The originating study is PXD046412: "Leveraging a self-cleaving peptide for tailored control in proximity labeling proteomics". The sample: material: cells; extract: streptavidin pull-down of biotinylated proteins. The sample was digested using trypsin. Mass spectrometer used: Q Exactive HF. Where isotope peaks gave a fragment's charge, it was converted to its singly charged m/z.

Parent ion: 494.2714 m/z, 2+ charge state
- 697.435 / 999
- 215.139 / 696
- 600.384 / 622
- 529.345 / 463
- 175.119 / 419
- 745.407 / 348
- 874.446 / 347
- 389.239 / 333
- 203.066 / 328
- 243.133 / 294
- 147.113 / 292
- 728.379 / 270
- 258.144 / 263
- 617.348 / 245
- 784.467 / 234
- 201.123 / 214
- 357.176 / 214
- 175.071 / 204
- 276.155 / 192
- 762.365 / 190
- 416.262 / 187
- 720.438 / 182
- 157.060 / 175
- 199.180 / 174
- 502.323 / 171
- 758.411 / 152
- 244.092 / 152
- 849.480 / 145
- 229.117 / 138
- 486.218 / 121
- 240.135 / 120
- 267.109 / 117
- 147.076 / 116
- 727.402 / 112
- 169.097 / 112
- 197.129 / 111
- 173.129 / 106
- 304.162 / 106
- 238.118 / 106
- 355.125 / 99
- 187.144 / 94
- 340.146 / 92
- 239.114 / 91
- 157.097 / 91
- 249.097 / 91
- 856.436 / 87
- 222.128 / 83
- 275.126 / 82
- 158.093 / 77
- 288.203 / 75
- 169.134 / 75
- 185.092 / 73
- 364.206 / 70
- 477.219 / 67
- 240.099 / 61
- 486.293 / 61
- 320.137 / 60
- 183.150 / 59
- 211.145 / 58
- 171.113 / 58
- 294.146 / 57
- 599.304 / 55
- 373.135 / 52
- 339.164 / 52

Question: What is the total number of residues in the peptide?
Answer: It contains 8 residues.

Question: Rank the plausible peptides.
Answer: LEQDILEK, probability 99%

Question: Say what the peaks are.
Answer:
147.113,y1 +K
276.155,y2 +E
389.239,y3 +L
502.323,y4 +I
617.348,y5 +D
745.407,y6 +Q
874.446,y7 +E
243.133,b2 +LE
486.218,b4 +QD
599.304,b5 +I
258.144,y2-H2O
727.402,y6-H2O
728.379,y6-NH3
364.206,y6-H2O++
856.436,y7-H2O
215.139,a2
355.125,int. EQD-H2O
357.176,int. QDI
373.135,int. EQD

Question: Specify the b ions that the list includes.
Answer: b2, b4 and b5.

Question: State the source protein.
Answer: Kinesin-like protein KIF20B (KIF20B, Q96Q89), residues 1183 to 1190.